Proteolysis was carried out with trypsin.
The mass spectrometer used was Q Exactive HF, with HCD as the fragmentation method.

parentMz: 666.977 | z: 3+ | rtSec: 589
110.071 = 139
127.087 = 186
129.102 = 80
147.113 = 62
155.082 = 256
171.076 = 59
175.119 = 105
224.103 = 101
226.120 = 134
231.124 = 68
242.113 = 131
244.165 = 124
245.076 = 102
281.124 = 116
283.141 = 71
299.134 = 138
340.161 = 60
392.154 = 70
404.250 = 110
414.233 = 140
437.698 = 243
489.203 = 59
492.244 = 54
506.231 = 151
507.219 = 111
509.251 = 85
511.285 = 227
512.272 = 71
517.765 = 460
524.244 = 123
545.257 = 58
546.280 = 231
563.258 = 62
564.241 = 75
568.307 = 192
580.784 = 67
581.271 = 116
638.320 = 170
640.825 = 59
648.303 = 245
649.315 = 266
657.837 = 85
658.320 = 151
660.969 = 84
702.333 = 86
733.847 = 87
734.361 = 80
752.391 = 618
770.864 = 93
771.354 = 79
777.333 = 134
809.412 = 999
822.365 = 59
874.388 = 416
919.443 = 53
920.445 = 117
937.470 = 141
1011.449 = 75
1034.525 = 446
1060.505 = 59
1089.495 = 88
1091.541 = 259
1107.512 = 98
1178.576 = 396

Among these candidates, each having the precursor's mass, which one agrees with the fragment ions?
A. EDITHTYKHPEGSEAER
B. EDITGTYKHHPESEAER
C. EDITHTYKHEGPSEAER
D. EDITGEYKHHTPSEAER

Option A, EDITHTYKHPEGSEAER. Matches among the b and y ions: 10 for A, 3 for B, 8 for C and 3 for D.

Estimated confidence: confident
Assignments: 874.388: y8 | 648.303: y6 | 437.698: y8++ | 506.231: y9++ | 110.071: immonium H | 777.333: y7 | 175.119: y1 | 245.076: b2 | 1107.512: b9-H2O | 770.864: y13++ | 702.333: y12++ | 660.969: prec-H2O+++ | 1011.449: y9 | 340.161: b6-H2O++